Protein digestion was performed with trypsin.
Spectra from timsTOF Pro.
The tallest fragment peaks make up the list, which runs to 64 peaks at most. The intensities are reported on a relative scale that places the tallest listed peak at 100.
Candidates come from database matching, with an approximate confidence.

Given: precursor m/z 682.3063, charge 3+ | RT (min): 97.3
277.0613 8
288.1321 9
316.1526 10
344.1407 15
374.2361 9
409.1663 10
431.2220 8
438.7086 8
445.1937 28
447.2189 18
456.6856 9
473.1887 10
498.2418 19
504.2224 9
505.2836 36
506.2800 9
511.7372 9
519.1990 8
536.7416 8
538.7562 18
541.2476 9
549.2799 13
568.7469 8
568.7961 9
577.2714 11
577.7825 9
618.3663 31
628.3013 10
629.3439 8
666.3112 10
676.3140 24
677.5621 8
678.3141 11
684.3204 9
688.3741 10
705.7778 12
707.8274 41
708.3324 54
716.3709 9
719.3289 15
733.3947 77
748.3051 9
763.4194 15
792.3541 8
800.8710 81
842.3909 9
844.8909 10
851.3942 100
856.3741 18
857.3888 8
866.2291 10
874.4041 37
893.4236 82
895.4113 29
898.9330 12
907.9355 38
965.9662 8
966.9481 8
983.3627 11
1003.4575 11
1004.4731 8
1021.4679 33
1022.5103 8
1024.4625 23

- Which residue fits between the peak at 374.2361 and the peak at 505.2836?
  The observed gap, 131.0475, agrees with the residue mass of methionine (M), 131.0405.

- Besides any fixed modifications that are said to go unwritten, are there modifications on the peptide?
  Yes (carbamidomethylation on C10).

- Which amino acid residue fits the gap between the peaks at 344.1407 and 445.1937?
  A gap of 101.0530 fits threonine (T), residue mass 101.0477.

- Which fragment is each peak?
  int(TW) 288.13; a3 316.15; b3 344.14; y3 374.24; y7-NH3 2+ 438.71; b4 445.19; y7 2+ 447.22; y8-NH3 2+ 504.22; y4 505.28; y9-H2O 2+ 577.27; y5 618.37; precursor-H2O 3+ 676.31; b11-NH3 2+ 705.78; y11 2+ 707.83; y11 2+ isotope 708.33; y6-NH3 716.37; y6 733.39; y12-NH3 2+ 792.35; y12 2+ 800.87; y13-H2O 2+ 842.39; y13 2+ 851.39; b7-H2O 856.37; b7 874.40; y7 893.42; y14-H2O 2+ 898.93; y14 2+ 907.94; b8-H2O 1003.46; b8 1021.47; y8 1024.46

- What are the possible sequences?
  DDLTWKDFMC[Carbamidomethyl]DLMNLK
Posterior probability: 90%